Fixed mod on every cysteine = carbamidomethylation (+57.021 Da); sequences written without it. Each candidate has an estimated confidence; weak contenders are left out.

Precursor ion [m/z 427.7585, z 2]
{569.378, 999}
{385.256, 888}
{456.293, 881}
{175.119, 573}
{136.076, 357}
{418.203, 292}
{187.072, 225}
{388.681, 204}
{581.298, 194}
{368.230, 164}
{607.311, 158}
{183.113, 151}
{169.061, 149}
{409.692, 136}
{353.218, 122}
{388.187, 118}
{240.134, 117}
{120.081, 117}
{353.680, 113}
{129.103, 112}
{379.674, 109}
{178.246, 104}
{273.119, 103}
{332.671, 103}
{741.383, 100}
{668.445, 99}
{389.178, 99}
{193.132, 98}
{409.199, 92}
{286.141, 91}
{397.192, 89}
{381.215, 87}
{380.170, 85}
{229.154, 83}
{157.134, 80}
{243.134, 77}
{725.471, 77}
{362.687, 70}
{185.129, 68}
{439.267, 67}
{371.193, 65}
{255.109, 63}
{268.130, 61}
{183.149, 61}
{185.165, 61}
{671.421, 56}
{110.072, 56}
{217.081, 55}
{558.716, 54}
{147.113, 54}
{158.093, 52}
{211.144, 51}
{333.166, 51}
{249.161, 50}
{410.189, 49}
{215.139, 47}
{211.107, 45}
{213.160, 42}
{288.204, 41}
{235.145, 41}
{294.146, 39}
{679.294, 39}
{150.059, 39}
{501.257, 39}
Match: EGVLAPIR
Probability: 99%
Chemical formula: C38H67N11O11 | Precursor mass error: +0.3 ppm | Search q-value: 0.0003 | Neutral mass: 853.502 Da
Annotated peaks:
{569.378, 999} [y5]
{385.256, 888} [y3]
{456.293, 881} [y4]
{175.119, 573} [y1]
{136.076, 357} [none]
{418.203, 292} [none]
{187.072, 225} [b2]
{388.681, 204} [none]
{581.298, 194} [none]
{368.230, 164} [y3-NH3]
{607.311, 158} [none]
{183.113, 151} [none]
{169.061, 149} [b2-H2O]
{409.692, 136} [none]
{353.218, 122} [none]
{388.187, 118} [none]
{240.134, 117} [none]
{120.081, 117} [none]
{353.680, 113} [none]
{129.103, 112} [none]
{379.674, 109} [none]
{178.246, 104} [none]
{273.119, 103} [none]
{332.671, 103} [none]
{741.383, 100} [none]
{668.445, 99} [y6]
{389.178, 99} [none]
{193.132, 98} [none]
{409.199, 92} [none]
{286.141, 91} [b3]
{397.192, 89} [none]
{381.215, 87} [b4-H2O]
{380.170, 85} [none]
{229.154, 83} [none]
{157.134, 80} [int. LA-CO]
{243.134, 77} [none]
{725.471, 77} [y7]
{362.687, 70} [none]
{185.129, 68} [int. LA]
{439.267, 67} [y4-NH3]
{371.193, 65} [none]
{255.109, 63} [none]
{268.130, 61} [b3-H2O]
{183.149, 61} [int. PI-CO]
{185.165, 61} [int. VL-CO]
{671.421, 56} [none]
{110.072, 56} [none]
{217.081, 55} [none]
{558.716, 54} [none]
{147.113, 54} [none]
{158.093, 52} [y1-NH3]
{211.144, 51} [int. PI]
{333.166, 51} [none]
{249.161, 50} [none]
{410.189, 49} [none]
{215.139, 47} [none]
{211.107, 45} [none]
{213.160, 42} [int. VL]
{288.204, 41} [y2]
{235.145, 41} [none]
{294.146, 39} [none]
{679.294, 39} [none]
{150.059, 39} [none]
{501.257, 39} [none]

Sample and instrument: Sample: Moorella thermoacetica ATCC 39073. Sample conditions: strain: ATCC 39073. The peptides result from digestion with trypsin. MS/MS on Orbitrap Fusion Lumos, fragmentation by HCD.